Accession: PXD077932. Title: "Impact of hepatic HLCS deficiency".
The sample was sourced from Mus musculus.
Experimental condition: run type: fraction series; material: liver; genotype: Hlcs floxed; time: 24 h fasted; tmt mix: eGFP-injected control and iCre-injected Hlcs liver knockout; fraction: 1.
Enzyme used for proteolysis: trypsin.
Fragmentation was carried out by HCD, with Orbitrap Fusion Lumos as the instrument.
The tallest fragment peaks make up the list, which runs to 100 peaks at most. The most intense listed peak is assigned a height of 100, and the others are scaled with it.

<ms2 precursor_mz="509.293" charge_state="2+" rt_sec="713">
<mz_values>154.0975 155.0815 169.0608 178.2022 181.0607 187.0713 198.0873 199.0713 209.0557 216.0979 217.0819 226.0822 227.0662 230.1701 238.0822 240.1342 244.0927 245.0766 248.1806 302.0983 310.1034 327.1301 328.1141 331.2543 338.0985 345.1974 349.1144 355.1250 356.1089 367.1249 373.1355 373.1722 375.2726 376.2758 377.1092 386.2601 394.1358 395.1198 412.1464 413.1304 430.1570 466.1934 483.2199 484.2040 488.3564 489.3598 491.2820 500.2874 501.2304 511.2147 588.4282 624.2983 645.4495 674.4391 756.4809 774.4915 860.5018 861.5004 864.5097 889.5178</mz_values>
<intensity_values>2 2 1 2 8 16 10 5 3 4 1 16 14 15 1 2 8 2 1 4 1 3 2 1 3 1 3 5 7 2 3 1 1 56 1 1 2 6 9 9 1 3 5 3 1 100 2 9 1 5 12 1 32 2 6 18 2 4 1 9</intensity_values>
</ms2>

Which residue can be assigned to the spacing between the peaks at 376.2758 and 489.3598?
The difference is 113.0840, which corresponds to leucine or isoleucine (L/I), residue mass 113.0841.

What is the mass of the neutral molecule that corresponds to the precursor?
1016.571 Da, from (m/z − 1.00728) × 2.

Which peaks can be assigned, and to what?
{"y1": 376.28, "y2": 489.36, "y3": 588.43, "y4": 645.45, "y5": 774.49, "y6": 889.52, "b2": 244.09, "b3": 373.14, "b4": 430.16, "y5-H2O": 756.48, "b2-H2O": 226.08, "b2-NH3": 227.07, "b3-H2O": 355.13, "b3-NH3": 356.11, "b4-H2O": 412.15, "b4-NH3": 413.13, "b5-H2O": 511.21, "b6-H2O": 624.30, "a2": 216.10, "p-H2O++": 500.29, "int EG-H2O": 169.06, "int EG": 187.07, "int DE-CO": 217.08, "int DE": 245.08, "int DEG": 302.10, "intact tag": 230.17}

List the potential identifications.
QDEGVLK[TMT6plex]
Confidence in the match: confident, 99%
Lower-ranked matches: nothing close